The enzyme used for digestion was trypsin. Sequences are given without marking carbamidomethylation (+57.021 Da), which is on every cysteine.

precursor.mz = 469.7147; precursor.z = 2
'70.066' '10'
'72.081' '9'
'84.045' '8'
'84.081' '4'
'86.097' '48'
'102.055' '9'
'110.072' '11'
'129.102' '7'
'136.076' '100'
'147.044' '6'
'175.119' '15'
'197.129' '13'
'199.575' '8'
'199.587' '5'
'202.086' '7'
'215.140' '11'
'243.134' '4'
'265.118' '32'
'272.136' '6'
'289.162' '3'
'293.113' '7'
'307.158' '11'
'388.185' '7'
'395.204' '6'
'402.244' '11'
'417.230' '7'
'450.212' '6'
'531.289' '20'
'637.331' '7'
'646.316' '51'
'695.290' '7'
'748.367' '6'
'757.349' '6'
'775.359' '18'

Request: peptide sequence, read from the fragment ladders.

The 2+ precursor ion, m/z 469.7147, has neutral mass 937.415 Da.

y ions in order from the C-terminus, measured from water plus a proton (19.018):
y1 175.119: +156.101 = R
y2 289.162: +114.043 = N
y3 402.244: +113.082 = L/I
y4 531.289: +129.045 = E
y5 646.316: +115.027 = D
y6 775.359: +129.043 = E
Step from the final y ion to the whole peptide (MH+): 163.06 = Y

The peptide that matches is YEDEINR, with a calculated mass of 937.414 Da. The masses do not tell L from I, so that choice is not read from the ladders.

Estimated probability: 0.99
Peaks accounted for:
y1: 175.119
y2: 289.162
y3: 402.244
y4: 531.289
y5: 646.316
y6: 775.359
y6++: 388.185
b2: 293.113
y2-NH3: 272.136
y6-H2O: 757.349
a2: 265.118
internal EI-CO: 215.140
internal EI: 243.134
imm E-H2O: 84.045
imm L/I: 86.097
imm E: 102.055
imm Y: 136.076